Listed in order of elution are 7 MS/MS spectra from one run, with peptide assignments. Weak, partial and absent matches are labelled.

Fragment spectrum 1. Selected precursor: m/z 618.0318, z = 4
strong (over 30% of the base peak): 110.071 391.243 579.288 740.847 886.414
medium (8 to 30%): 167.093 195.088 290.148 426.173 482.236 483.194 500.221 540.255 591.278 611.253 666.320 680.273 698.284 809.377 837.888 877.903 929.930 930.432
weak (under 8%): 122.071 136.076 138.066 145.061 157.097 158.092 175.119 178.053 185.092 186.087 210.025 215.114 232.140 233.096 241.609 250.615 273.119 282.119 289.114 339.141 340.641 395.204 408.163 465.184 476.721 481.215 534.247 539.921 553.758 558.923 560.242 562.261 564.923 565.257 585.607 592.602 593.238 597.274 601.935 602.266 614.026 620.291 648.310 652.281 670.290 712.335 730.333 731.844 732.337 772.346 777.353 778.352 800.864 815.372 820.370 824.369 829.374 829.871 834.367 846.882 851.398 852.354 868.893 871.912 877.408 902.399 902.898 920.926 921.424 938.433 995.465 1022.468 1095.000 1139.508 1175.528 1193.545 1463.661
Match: HGSGSGQSPGHGQRGSGSGQSPSYGR
Conf.: confident, 99%
Molecular formula: C97H149N39O38
Precursor mass error: +2.2 ppm
Bond coverage: 21 of 25
Protein match: Hornerin (HRNR, Q86YZ3)
Location: 883-908
Taxon: Homo sapiens
Residues whose order the peaks leave open: H1-G2, G15-G17, G19-Q20
Interpreted peaks: 175.119: y1 | 232.140: y2 | 395.204: y3 | 482.236: y4 | 579.288: y5 | 290.148: y5++ | 666.320: y6 | 851.398: y8 | 938.433: y9 | 1139.508: y12 | 648.310: y13++ | 712.335: y14++ | 740.847: y15++ | 809.377: y16++ | 539.921: y16+++ | 837.888: y17++ | 558.923: y17+++ | 886.414: y18++ | 591.278: y18+++ | 929.930: y19++ | 620.291: y19+++ | 1022.468: y21++ | 195.088: b2 | 282.119: b3 | 339.141: b4 | 426.173: b5 | 483.194: b6 | 611.253: b7 | 698.284: b8 | 852.354: b10 | 902.399: b20++ | 601.935: b20+++ | 158.092: y1-NH3 | 215.114: y2-NH3 | 562.261: y5-NH3 | 777.353: y7-NH3 | 834.367: y8-NH3 | 1463.661: y15-NH3 | 731.844: y15-H2O++ | 732.337: y15-NH3++ | 877.408: y18-H2O++ | 877.903: y18-NH3++ | 920.926: y19-H2O++ | 408.163: b5-H2O | 465.184: b6-H2O | 233.096: b6-H2O++ | 593.238: b7-H2O | 680.273: b8-H2O | 340.641: b8-H2O++ | 167.093: a2 | 670.290: a8 | 824.369: a10 | 145.061: int. GS | 157.097: int. SP-CO | 185.092: int. SP | 186.087: int. GQ | 273.119: int. SGQ | 289.114: int. GSGS | 110.071: Imm-H | 136.076: Imm-Y | 540.255: y16+++ iso1 | 602.266: b20+++ iso1 | 902.898: b20++ iso1 | 930.432: y19++ iso1

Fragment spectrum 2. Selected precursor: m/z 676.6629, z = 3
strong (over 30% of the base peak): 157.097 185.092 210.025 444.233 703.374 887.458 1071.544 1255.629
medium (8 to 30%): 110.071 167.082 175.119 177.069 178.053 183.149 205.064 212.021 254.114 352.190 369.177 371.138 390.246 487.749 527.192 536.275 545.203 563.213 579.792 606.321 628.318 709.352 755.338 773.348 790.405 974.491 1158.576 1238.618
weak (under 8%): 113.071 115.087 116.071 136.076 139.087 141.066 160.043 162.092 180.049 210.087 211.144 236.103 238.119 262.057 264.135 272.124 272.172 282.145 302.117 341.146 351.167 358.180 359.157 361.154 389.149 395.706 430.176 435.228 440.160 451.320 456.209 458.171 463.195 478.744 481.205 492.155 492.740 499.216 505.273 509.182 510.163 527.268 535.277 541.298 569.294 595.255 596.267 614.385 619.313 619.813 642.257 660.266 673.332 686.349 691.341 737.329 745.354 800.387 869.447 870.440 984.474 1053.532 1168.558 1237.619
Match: unknown

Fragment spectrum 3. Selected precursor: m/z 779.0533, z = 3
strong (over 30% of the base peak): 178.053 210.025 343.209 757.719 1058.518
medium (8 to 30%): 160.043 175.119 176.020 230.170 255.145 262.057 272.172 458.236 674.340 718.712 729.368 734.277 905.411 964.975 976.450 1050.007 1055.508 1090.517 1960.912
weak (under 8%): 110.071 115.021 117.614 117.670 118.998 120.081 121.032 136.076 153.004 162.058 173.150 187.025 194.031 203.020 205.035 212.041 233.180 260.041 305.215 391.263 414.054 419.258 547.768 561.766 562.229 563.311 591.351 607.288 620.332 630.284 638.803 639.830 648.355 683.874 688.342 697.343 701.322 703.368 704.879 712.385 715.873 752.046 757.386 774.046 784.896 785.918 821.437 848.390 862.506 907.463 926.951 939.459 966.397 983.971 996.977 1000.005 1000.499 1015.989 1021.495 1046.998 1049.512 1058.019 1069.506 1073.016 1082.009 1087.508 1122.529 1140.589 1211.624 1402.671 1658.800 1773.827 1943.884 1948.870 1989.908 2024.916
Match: [+304.2071]-NGSGM[+15.9949]C[+57.0215]K[+304.2071]AGFAGDDAPR
Conf.: confident, 99%
Molecular formula: C84[13C]14H157N25[15N]4O32S2
Precursor mass error: +1.7 ppm
Bond coverage: 14 of 16
Residues whose order the peaks leave open: G2-S3, G12-D13
Interpreted peaks: 175.119: y1 | 272.172: y2 | 343.209: y3 | 458.236: y4 | 630.284: y6 | 701.322: y7 | 848.390: y8 | 905.411: y9 | 976.450: y10 | 704.879: y11++ | 784.896: y12++ | 419.258: b1 | 563.311: b3 | 620.332: b4 | 715.873: b8++ | 939.459: b13++ | 996.977: b14++ | 255.145: y2-NH3 | 703.368: b5-CH4SO | 391.263: a1 | 757.719: precursor-CH4SO+++ | 120.081: Imm-F | 305.215: cleaved tag

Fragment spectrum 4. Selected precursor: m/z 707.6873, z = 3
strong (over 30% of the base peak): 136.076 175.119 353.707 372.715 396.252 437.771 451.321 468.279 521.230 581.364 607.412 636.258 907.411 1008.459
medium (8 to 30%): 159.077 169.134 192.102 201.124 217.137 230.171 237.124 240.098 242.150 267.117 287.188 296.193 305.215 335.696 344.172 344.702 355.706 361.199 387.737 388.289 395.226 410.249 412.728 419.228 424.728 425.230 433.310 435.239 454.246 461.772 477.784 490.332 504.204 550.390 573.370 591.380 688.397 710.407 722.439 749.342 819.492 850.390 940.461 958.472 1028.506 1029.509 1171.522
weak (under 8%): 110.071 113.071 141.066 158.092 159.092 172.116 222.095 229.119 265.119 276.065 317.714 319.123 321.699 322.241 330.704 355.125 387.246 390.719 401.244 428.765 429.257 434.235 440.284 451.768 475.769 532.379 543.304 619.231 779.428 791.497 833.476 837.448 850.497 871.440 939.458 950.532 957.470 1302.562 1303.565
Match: [+304.2071]-KGTDIMYTGTLDC[+57.0215]WR
Conf.: fairly confident, 85%
Could also be: K[+304.2071]GTDIMYTGTLDC[+57.0215]WR - doubtful, 10%
The doubt is over which residue is modified.
Molecular formula: C86[13C]7H146N22[15N]2O28S2
Precursor mass error: +2.1 ppm
Bond coverage: 14 of 14
Protein match: ADP/ATP translocase 2 (Slc25a5, P51881)
Location: 245-259
Taxon: Mus musculus
Residues whose order the peaks leave open: none
Interpreted peaks, taking the likeliest candidate: 175.119: y1 | 361.199: y2 | 521.230: y3 | 636.258: y4 | 749.342: y5 | 850.390: y6 | 907.411: y7 | 1008.459: y8 | 1171.522: y9 | 1302.562: y10 | 433.310: b1 | 490.332: b2 | 591.380: b3 | 296.193: b3++ | 353.707: b4++ | 819.492: b5 | 410.249: b5++ | 950.532: b6 | 475.769: b6++ | 158.092: y1-NH3 | 344.172: y2-NH3 | 504.204: y3-NH3 | 619.231: y4-NH3 | 573.370: b3-H2O | 287.188: b3-H2O++ | 688.397: b4-H2O | 344.702: b4-H2O++ | 401.244: b5-H2O++ | 791.497: a5 | 141.066: int. GT-H2O | 159.077: int. GT | 201.124: int. DI-CO | 229.119: int. DI | 237.124: int. YT-CO | 265.119: int. YT | 276.065: int. DC[+57.0215] | 136.076: Imm-Y | 159.092: Imm-W | 305.215: cleaved tag | 1303.565: y10 iso1

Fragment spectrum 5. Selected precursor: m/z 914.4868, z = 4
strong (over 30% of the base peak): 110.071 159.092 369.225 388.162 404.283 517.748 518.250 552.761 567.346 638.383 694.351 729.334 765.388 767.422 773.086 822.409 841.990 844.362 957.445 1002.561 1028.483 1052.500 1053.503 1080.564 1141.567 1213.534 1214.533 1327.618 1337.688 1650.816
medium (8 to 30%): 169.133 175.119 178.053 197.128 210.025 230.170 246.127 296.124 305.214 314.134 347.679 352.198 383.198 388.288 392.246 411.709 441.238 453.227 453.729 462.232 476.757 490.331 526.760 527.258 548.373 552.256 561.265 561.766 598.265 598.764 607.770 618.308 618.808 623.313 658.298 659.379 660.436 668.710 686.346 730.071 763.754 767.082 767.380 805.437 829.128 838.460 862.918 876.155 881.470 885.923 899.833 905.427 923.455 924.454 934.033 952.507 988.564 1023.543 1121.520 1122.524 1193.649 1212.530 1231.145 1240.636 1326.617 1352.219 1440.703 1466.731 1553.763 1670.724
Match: [+304.2071]-VYAENAAGIGK[+304.2071]PSHPSEPVLAIDAC[+57.0215]EPPR at M+1
Conf.: confident, 99%
Molecular formula: C149[13C]14H259N39[15N]4O49S
Bond coverage: 24 of 28
Protein match: Titin (Ttn, A2ASS6)
Location: 28533-28561
Taxon: Mus musculus
Residues whose order the peaks leave open: G10-K11, P12-S13, C25-E26
Interpreted peaks: 175.119: y1 | 369.225: y3 | 658.298: y5 | 729.334: y6 | 844.362: y7 | 957.445: y8 | 1028.483: y9 | 1141.567: y10 | 1240.636: y11 | 1337.688: y12 | 1466.731: y13 | 1553.763: y14 | 1650.816: y15 | 1231.145: y20++ | 404.283: b1 | 567.346: b2 | 638.383: b3 | 767.422: b4 | 881.470: b5 | 952.507: b6 | 1023.543: b7 | 1080.564: b8 | 1193.649: b9 | 841.990: b11++ | 934.033: b13++ | 1002.561: b14++ | 668.710: b14+++ | 730.071: b16+++ | 773.086: b17+++ | 805.437: b18+++ | 838.460: b19+++ | 876.155: b20+++ | 899.833: b21+++ | 352.198: y3-NH3 | 885.923: y16-NH3++ | 169.133: int. PV-CO | 197.128: int. PV | 296.124: int. PSE-H2O | 314.134: int. PSE | 490.331: int. GK[+304.2071] | 660.436: int. GIGK[+304.2071] | 110.071: Imm-H | 305.214: cleaved tag

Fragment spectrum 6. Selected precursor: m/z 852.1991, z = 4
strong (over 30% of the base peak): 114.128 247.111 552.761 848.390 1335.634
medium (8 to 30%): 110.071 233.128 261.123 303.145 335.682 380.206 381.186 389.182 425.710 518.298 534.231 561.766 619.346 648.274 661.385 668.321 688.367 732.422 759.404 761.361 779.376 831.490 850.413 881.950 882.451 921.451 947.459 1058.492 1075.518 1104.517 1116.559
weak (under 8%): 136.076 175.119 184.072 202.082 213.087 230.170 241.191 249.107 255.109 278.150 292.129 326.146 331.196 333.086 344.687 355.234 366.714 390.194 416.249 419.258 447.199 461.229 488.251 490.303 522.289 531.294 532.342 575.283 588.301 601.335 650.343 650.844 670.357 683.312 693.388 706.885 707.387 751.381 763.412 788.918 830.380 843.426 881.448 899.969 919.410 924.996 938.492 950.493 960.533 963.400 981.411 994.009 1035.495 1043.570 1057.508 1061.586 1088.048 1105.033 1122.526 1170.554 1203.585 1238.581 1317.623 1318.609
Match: [+304.2071]-NLEAVETLGSTSTIC[+57.0215]SDK[+304.2071]TGTLTQN[+0.9840]R
Conf.: leaning, 75%
Could also be: [+304.2071]-NLEAVETLGSTSTIC[+57.0215]SDK[+304.2071]TGTLTQ[+0.9840]NR - doubtful, 10%
The doubt is over which residue is modified.
Interpreted peaks, taking the likeliest candidate: 175.119: y1 | 763.412: y11++ | 843.426: y12++ | 899.969: y13++ | 950.493: y14++ | 994.009: y15++ | 1088.048: y17++ | 1116.559: y18++ | 419.258: b1 | 532.342: b2 | 661.385: b3 | 732.422: b4 | 831.490: b5 | 960.533: b6 | 1061.586: b7 | 1043.570: b7-H2O

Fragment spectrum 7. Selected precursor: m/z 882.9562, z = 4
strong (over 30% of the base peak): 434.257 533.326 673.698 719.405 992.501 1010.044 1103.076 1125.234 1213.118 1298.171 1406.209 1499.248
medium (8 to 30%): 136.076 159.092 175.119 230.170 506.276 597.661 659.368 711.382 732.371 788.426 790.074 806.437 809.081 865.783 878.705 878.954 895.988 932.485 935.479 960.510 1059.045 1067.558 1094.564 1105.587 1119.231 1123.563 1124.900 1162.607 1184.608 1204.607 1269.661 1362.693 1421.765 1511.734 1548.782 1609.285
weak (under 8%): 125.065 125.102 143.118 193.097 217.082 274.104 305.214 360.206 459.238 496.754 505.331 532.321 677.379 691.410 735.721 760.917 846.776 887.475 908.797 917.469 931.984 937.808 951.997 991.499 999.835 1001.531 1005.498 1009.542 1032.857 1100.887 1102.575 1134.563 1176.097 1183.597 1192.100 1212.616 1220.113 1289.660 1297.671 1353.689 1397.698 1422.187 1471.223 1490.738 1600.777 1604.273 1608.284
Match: unknown

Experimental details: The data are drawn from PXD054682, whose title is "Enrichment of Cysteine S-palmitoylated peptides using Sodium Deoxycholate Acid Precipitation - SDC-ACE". The study covers Acyrthosiphon pisum and Mus musculus. The study introduces SDC-ACE, an enrichment method for S-palmitoylated peptides based on their co-precipitation with sodium deoxycholate under acidic conditions. It is applied to mouse brain, to six mouse tissues compared by TMTpro labelling, and to brains of diabetic db/db mice versus wild type. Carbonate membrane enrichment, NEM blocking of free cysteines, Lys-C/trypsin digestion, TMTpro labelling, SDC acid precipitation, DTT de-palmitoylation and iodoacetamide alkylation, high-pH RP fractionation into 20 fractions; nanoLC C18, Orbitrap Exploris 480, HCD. enzyme=trypsin. Fragmentation was carried out by HCD.